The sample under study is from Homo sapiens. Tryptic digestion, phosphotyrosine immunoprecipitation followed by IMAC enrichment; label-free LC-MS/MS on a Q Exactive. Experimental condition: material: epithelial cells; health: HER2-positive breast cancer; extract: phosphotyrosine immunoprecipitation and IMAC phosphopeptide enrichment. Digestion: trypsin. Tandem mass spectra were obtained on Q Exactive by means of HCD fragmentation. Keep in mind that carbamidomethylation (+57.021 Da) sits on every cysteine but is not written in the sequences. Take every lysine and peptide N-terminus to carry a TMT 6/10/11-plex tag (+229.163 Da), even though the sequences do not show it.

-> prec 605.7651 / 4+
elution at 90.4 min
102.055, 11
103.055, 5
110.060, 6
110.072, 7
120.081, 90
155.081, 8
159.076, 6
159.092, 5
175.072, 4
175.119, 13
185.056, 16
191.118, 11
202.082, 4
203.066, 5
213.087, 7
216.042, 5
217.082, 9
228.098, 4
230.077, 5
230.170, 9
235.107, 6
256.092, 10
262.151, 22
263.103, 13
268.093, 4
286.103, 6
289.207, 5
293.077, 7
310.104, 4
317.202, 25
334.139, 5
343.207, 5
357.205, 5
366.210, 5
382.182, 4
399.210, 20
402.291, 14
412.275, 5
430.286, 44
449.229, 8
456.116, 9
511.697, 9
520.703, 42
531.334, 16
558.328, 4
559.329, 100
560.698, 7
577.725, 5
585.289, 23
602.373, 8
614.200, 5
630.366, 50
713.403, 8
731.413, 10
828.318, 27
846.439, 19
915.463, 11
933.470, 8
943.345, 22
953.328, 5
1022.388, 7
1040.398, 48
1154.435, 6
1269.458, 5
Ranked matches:
* SLEATDSAFDNPDY[Phospho]WHSR | high
Modified residues: phosphorylation on Y14
Calculated monoisotopic mass: 2419.0321 Da
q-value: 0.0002
Species: Homo sapiens
Precursor neutral mass: 2419.031 Da
Explained peaks:
102.055, 11 = imm. E
103.055, 5 = ?
110.060, 6 = ?
110.072, 7 = imm. H
120.081, 90 = imm. F
155.081, 8 = ?
159.076, 6 = int. SA
159.092, 5 = imm. W
175.072, 4 = int. DS-CO
175.119, 13 = y1
185.056, 16 = int. DS-H2O
191.118, 11 = ?
202.082, 4 = int. DN-CO
203.066, 5 = int. DS
213.087, 7 = int. PD
216.042, 5 = imm. Y(ph)
217.082, 9 = int. TD
228.098, 4 = ?
230.077, 5 = int. DN
230.170, 9 = tag ion
235.107, 6 = int. FD-CO
256.092, 10 = ?
262.151, 22 = y2
263.103, 13 = int. FD
268.093, 4 = ?
286.103, 6 = ?
289.207, 5 = a1
293.077, 7 = ?
310.104, 4 = ?
317.202, 25 = b1
334.139, 5 = int. AFD
343.207, 5 = ?
357.205, 5 = ?
366.210, 5 = ?
382.182, 4 = y3-NH3
399.210, 20 = y3
402.291, 14 = a2
412.275, 5 = b2-H2O
430.286, 44 = b2
449.229, 8 = ?
456.116, 9 = int. PDY[Phospho]
511.697, 9 = y7-H2O++
520.703, 42 = y7++
531.334, 16 = a3
558.328, 4 = ?
559.329, 100 = b3
560.698, 7 = ?
577.725, 5 = y8++
585.289, 23 = y4
602.373, 8 = a4
614.200, 5 = ?
630.366, 50 = b4
713.403, 8 = b5-H2O
731.413, 10 = b5
828.318, 27 = y5
846.439, 19 = b6
915.463, 11 = b7-H2O
933.470, 8 = b7
943.345, 22 = y6
953.328, 5 = ?
1022.388, 7 = y7-H2O
1040.398, 48 = y7
1154.435, 6 = y8
1269.458, 5 = y9